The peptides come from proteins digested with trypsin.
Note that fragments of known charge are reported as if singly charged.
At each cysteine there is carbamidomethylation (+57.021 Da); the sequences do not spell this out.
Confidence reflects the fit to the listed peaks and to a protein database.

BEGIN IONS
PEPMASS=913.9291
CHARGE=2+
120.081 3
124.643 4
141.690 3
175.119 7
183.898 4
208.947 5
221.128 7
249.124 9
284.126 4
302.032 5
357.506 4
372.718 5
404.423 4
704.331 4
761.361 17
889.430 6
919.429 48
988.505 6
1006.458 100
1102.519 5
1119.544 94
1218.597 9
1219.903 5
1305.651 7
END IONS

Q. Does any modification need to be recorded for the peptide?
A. The answer is no.

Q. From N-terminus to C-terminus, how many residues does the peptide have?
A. It contains 18 residues.

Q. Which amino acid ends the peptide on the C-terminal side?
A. R, arginine.

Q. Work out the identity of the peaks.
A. y1 175.119 | y6 704.331 | y7 761.361 | y9 919.429 | y10 1006.458 | y11 1119.544 | y12 1218.597 | y13 1305.651 | b2 249.124 | y11-NH3 1102.519 | a2 221.128 | F immonium 120.081

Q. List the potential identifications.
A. FTGTDSVLSGTGTANNER
Posterior probability: 99%

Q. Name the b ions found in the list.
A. b2.